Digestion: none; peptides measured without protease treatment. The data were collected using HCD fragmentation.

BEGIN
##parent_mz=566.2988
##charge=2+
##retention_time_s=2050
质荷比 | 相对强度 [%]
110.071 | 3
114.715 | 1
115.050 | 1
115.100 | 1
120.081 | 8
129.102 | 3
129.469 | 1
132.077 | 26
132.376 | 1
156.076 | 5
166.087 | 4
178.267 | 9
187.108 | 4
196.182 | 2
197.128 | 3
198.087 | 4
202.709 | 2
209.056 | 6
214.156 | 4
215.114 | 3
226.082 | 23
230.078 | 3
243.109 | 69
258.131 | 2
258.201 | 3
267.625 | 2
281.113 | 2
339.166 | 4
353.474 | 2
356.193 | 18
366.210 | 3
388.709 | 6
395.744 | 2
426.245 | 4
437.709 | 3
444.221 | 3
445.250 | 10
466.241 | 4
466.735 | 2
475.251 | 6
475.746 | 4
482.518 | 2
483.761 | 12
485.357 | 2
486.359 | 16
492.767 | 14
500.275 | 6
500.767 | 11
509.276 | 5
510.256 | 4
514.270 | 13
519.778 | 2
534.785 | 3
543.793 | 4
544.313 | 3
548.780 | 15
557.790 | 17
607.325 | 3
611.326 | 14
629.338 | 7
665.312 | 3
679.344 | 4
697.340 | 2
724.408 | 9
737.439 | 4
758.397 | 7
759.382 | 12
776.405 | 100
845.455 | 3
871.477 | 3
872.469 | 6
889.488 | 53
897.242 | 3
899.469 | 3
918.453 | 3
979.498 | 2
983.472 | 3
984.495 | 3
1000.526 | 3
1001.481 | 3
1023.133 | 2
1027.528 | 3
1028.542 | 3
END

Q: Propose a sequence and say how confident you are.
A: NQLPRKNDF
Conf.: very strong, 99%

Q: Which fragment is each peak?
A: 776.41 -> y_6; 243.11 -> b_2; 889.49 -> y_7; 226.08 -> b_2-NH3; 356.19 -> b_3; 557.79 -> p-NH3++; 611.33 -> internal PRKND; 514.27 -> internal RKND; 483.76 -> b_8++; 759.38 -> y_6-NH3; 500.77 -> y_8-NH3++; 445.25 -> y_7++; 120.08 -> Imm-F; 758.40 -> y_6-H2O; 500.28 -> y_8-H2O++; 388.71 -> y_6++; 872.47 -> y_7-NH3; 475.25 -> b_8-NH3++; 509.28 -> y_8++; 426.25 -> b_7++; 339.17 -> b_3-NH3; 737.44 -> b_6; 679.34 -> y_5; 166.09 -> y_1; 871.48 -> y_7-H2O; 1000.53 -> y_8-NH3; 230.08 -> internal ND; 215.11 -> a_2; 281.11 -> y_2

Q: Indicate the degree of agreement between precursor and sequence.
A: The calculated value is m/z 566.2989, and the resulting error is -0.2 ppm.

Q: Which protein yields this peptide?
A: Programmed cell death protein 2 (PDCD2, Q16342), residues 98 to 106.

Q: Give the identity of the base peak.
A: You are looking at y_6 at m/z 776.405, which corresponds to the last 6 residues (PRKNDF), charge 1+.